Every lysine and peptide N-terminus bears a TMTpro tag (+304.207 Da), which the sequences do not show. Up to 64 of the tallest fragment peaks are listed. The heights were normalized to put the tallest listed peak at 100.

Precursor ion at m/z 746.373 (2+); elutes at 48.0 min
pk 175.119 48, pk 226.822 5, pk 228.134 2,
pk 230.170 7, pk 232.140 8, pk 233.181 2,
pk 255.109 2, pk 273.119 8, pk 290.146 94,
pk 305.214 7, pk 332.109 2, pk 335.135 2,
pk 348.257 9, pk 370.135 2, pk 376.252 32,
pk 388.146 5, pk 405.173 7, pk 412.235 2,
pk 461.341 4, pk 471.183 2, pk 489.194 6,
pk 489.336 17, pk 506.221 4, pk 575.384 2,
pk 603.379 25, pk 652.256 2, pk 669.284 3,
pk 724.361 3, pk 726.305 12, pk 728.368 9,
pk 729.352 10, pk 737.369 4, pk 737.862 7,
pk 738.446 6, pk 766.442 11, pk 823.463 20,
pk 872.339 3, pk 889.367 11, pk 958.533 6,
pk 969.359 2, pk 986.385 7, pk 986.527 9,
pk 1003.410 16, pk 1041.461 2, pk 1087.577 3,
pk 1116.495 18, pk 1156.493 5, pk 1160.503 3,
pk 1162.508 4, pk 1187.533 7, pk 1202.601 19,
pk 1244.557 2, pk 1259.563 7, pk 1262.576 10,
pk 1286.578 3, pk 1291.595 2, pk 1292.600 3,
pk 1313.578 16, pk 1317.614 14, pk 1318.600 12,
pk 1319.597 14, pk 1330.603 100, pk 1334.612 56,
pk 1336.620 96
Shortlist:
1) AINYGYTDDR: 0.99
Elemental formula: C59[13C]7H99N15[15N]2O22
Theoretical neutral mass: 1490.7326 Da
Bonds covered: 9 of 9
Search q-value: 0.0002
Observed mass: 1490.731 Da
Matched peaks:
* 175.12 = y1+
* 228.13 = internal IN
* 273.12 = y2-NH3+
* 290.15 = y2+
* 305.21 = tag ion
* 332.11 = internal TDD
* 335.14 = internal NYG
* 348.26 = a1+
* 376.25 = b1+
* 388.15 = y3-NH3+
* 405.17 = y3+
* 461.34 = a2+
* 489.19 = y4-NH3+
* 489.34 = b2+
* 506.22 = y4+
* 575.38 = a3+
* 603.38 = b3+
* 652.26 = y5-NH3+
* 669.28 = y5+
* 726.31 = y6+
* 737.37 = precursor-H2O++
* 737.86 = precursor-NH3++
* 738.45 = a4+
* 766.44 = b4+
* 823.46 = b5+
* 872.34 = y7-NH3+
* 889.37 = y7+
* 958.53 = a6+
* 986.39 = y8-NH3+
* 986.53 = b6+
* 1003.41 = y8+
* 1087.58 = b7+
* 1116.50 = y9+
* 1202.60 = b8+

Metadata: Proteolytic enzyme: trypsin. Instrument = Orbitrap Fusion Lumos.